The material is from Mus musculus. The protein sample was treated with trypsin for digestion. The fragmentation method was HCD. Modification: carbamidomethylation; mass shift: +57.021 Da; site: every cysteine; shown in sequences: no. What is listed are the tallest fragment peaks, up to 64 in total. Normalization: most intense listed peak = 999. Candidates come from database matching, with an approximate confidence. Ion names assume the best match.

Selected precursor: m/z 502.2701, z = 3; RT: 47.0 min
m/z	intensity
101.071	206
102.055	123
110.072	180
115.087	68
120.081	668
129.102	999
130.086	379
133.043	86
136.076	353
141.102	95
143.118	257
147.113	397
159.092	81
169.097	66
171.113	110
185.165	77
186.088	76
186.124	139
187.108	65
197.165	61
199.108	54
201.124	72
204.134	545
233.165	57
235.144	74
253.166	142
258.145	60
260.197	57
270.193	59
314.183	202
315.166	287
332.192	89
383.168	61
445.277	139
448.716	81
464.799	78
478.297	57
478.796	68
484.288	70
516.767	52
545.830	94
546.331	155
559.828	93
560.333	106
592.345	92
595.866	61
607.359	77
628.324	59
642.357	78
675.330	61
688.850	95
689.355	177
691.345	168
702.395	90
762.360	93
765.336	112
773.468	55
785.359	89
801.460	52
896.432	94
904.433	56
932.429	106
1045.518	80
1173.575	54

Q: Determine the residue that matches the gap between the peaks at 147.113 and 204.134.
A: Here the gap is 57.021, a match for glycine (G) with its residue mass of 57.021.

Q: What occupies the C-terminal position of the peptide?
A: Lysine, written K.

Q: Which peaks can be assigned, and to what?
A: y1 147.113; y2 204.134; y3 332.192; y4 445.277; y5 592.345; y11++ 688.850; y1-H2O 129.102; y1-NH3 130.086; y2-H2O 186.124; y2-NH3 187.108; y3-H2O 314.183; y3-NH3 315.166; b5-NH3 607.359; b7-NH3 896.432; b7-NH3++ 448.716; immonium Q 101.071; immonium E 102.055; immonium F 120.081; immonium C(cam) 133.043

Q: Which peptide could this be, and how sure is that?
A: KLRPECEFLQGK
Reliability: almost certain, 99%